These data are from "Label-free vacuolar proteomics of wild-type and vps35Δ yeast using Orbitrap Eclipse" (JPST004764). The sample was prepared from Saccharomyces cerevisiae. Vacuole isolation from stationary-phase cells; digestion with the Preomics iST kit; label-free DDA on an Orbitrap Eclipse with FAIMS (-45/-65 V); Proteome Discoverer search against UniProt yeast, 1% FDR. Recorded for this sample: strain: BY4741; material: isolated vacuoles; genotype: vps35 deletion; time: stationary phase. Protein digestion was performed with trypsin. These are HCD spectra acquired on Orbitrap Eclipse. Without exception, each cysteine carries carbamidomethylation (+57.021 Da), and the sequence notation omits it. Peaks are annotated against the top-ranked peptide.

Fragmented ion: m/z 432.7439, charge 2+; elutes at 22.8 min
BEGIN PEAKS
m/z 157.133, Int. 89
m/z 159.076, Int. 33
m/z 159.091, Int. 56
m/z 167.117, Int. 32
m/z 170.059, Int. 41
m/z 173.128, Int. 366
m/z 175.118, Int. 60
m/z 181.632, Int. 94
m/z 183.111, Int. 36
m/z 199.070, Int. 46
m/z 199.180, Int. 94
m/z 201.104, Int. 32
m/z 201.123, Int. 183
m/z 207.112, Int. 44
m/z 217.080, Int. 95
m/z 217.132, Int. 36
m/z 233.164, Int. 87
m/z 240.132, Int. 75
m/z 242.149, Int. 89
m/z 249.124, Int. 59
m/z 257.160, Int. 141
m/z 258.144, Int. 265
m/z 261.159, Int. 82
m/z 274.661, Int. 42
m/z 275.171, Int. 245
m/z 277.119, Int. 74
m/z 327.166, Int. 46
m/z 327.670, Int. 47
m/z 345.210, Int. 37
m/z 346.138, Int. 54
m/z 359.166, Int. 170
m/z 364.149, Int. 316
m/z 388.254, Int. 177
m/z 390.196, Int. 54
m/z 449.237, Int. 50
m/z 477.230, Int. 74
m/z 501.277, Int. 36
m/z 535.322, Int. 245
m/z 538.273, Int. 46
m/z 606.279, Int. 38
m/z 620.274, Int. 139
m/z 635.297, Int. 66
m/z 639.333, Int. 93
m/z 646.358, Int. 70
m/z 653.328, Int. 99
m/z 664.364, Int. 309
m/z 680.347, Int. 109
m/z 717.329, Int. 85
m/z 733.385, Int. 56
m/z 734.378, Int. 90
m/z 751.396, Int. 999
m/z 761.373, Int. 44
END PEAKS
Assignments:
ion	m/z
y2 +QK	275.171
y3 +L	388.254
y4 +F	535.322
y5 +E	664.364
y6 +S	751.396
b2 +LS	201.123
b4 +EF	477.230
y2-H2O	257.160
y2-NH3	258.144
y5-H2O	646.358
y6-H2O	733.385
b2-H2O	183.111
a2	173.128
a4	449.237
internal SE-H2O	199.070
internal SE	217.080
internal FL-CO	233.164
internal LQ	242.149
internal EF-CO	249.124
internal FL	261.159
internal EF	277.119
internal SEF-H2O	346.138
internal SEF	364.149
Candidates, best first:
  LSEFLQK - very high
Molecular formula: C40H65N9O12; Calculated monoisotopic mass: 863.4753 Da; Matched intensity: 68%; Protein: Cell morphogenesis protein PAG1 (TAO3, P40468); Protein's organism: Saccharomyces cerevisiae; Observed mass: 863.473 Da; Order not shown by the fragments: Q6-K7